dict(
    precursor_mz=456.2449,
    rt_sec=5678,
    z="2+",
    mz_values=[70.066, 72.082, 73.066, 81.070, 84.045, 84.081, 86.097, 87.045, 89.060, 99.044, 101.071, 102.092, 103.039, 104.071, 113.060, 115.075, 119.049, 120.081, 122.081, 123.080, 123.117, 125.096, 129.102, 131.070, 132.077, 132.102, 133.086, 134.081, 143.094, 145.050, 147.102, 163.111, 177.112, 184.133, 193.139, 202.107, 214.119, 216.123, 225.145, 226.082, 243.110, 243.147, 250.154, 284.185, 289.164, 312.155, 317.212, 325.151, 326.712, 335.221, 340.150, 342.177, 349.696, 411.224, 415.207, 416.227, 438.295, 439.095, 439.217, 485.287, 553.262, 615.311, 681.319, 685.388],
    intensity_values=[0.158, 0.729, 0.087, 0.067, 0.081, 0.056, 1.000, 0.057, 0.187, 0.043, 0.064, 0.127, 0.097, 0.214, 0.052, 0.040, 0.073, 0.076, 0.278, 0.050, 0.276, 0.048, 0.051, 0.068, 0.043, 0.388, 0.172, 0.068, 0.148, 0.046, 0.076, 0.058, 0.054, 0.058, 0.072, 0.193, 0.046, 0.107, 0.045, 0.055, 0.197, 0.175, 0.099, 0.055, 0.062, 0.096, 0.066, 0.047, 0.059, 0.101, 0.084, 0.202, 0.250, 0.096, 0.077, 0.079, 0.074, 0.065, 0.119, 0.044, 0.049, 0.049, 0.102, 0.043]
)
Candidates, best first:
* [Gln->pyro-Glu]-QDIVNQVL (prob. 80%)
What each peak is: y1+ +L 132.10 | b3+ +[Gln->pyro-Glu]-QDI 340.15 | b4+ +V 439.22 | b5+ +N 553.26 | b6+ +Q 681.32 | a1+ 84.05 | a3+ 312.16 | a4+ 411.22 | int VNQ 342.18 | imm(V) 72.08 | imm(L/I) 86.10 | imm(Q) 101.07

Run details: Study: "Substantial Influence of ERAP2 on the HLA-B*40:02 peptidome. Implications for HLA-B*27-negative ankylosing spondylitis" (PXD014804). Source species: Homo sapiens. Experimental condition: strain: HMy2.C1R transfected with HLA-B*40:02; material: B lymphoblastoid cells; extract: HLA class I-bound peptides (W6/32 immunoaffinity, acid elution). Digestion enzyme: none used. Instrument: Q Exactive; fragmentation: HCD.